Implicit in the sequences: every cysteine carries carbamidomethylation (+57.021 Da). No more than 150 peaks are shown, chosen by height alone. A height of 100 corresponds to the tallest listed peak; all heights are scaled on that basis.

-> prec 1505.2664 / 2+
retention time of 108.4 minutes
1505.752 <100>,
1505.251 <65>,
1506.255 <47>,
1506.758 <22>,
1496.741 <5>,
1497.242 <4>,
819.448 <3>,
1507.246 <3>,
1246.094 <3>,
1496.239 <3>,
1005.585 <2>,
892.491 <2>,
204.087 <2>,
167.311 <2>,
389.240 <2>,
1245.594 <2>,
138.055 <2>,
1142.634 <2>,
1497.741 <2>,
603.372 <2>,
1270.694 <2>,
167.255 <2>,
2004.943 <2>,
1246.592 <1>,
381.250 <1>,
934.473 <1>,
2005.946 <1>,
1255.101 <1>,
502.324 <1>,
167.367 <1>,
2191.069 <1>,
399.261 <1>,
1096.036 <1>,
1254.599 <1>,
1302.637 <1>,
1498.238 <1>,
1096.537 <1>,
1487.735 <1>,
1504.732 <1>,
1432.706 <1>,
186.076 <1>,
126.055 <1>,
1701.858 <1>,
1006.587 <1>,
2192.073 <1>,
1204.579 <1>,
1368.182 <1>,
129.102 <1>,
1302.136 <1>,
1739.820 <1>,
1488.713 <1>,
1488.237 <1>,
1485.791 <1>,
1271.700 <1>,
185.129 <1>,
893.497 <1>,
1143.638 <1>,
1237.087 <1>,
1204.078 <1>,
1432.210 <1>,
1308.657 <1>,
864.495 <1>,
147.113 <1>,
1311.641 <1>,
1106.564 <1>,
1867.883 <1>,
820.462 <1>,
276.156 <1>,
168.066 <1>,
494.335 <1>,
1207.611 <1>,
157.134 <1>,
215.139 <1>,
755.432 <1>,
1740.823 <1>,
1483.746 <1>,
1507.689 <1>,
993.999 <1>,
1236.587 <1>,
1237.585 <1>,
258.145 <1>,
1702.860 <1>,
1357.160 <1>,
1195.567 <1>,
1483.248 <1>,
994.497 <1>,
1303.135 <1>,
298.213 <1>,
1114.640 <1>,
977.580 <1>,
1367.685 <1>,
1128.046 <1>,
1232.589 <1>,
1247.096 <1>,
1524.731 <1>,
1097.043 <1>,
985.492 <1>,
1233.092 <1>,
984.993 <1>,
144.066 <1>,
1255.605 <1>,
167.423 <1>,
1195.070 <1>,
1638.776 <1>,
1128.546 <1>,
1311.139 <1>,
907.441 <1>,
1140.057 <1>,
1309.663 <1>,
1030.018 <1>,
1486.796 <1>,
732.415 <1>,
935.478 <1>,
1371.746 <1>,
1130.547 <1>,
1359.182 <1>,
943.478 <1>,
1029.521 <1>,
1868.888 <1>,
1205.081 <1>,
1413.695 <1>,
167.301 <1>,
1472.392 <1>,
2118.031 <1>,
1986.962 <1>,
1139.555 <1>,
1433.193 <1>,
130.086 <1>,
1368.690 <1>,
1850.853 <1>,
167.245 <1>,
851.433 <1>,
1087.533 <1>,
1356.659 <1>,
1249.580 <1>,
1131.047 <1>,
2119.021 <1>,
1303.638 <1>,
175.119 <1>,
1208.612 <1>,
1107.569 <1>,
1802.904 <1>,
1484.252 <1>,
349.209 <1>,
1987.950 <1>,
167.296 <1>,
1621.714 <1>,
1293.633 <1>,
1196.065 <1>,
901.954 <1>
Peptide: AIITINEHLHQTNSETTTADSETILEK 99%
Elemental formula: C127H209N35O49
Precursor error: +8.1 ppm
Cleavages seen: 22 of 26
Taxon: Bombyx mori
Identified fragments: 129.102 -> y1-H2O | 130.086 -> y1-NH3 | 147.113 -> y1 | 157.134 -> a2 | 185.129 -> b2 | 215.139 -> internal IT | 258.145 -> y2-H2O | 276.156 -> y2 | 298.213 -> b3 | 381.250 -> b4-H2O | 389.240 -> y3 | 399.261 -> b4 | 494.335 -> b5-H2O | 502.324 -> y4 | 603.372 -> y5 | 732.415 -> y6 | 755.432 -> b7 | 819.448 -> y7 | 851.433 -> b15++ | 864.495 -> a8 | 892.491 -> b8 | 893.497 -> b8 13C | 901.954 -> b16++ | 934.473 -> y8 | 935.478 -> y8 13C | 943.478 -> b17-H2O++ | 993.999 -> b18-H2O++ | 994.497 -> b18-H2O++ 13C | 1029.521 -> b19-H2O++ | 1030.018 -> b19-H2O++ 13C | 1087.533 -> b20-NH3++ | 1096.036 -> b20++ | 1096.537 -> b20++ 13C | 1097.043 -> b20++ 13C2 | 1106.564 -> y10 | 1107.569 -> y10 13C | 1114.640 -> a10 | 1128.046 -> y20++ | 1128.546 -> y20++ 13C | 1130.547 -> b21-H2O++ | 1131.047 -> b21-H2O++ 13C | 1139.555 -> b21++ | 1140.057 -> b21++ 13C | 1142.634 -> b10 | 1143.638 -> b10 13C | 1195.070 -> b22-H2O++ | 1195.567 -> b22-H2O++ 13C | 1196.065 -> b22-H2O++ 13C2 | 1204.078 -> b22++ | 1204.579 -> b22++ 13C | 1205.081 -> b22++ 13C2 | 1207.611 -> y11 | 1208.612 -> y11 13C | 1245.594 -> b23-H2O++ | 1246.094 -> b23-H2O++ 13C | 1246.592 -> b23-H2O++ 13C2 | 1247.096 -> b23-H2O++ 13C3 | 1249.580 -> y22++ | 1254.599 -> b23++ | 1255.101 -> b23++ 13C | 1255.605 -> b23++ 13C2 | 1270.694 -> b11 | 1271.700 -> b11 13C | 1302.136 -> b24-H2O++ | 1302.637 -> b24-H2O++ 13C | 1303.135 -> b24-H2O++ 13C2 | 1303.638 -> b24-H2O++ 13C3 | 1308.657 -> y12 | 1309.663 -> y12 13C | 1311.139 -> b24++ | 1311.641 -> b24++ 13C | 1356.659 -> y24++ | 1357.160 -> y24++ 13C | 1359.182 -> b25-NH3++ | 1367.685 -> b25++ | 1368.182 -> b25++ 13C | 1368.690 -> b25++ 13C2 | 1371.746 -> b12 | 1432.210 -> b26++ | 1432.706 -> b26++ 13C | 1485.791 -> b13 | 1486.796 -> b13 13C | 1496.239 -> precursor-H2O++ | 1496.741 -> precursor-NH3++ | 1497.242 -> precursor-NH3++ 13C | 1497.741 -> precursor-NH3++ 13C2 | 1498.238 -> precursor-NH3++ 13C3 | 1505.251 -> precursor++ | 1505.752 -> precursor++ 13C | 1506.255 -> precursor++ 13C2 | 1506.758 -> precursor++ 13C3 | 1524.731 -> y14 | 1638.776 -> y15 | 1701.858 -> b15 | 1702.860 -> b15 13C | 1739.820 -> y16 | 1740.823 -> y16 13C | 1802.904 -> b16 | 1850.853 -> y17-NH3 | 1867.883 -> y17 | 1868.888 -> y17 13C | 2004.943 -> y18 | 2005.946 -> y18 13C | 2118.031 -> y19 | 2119.021 -> y19 13C | 2191.069 -> b20 | 2192.073 -> b20 13C

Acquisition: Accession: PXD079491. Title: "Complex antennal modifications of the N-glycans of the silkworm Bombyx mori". In terms of species, the sample is from Bombyx mori. Sample conditions: extract: HILIC glycopeptide enrichment, trypsin in-solution digest. Proteins were digested with trypsin. The instrument was Q Exactive HF, and the fragmentation method was HCD.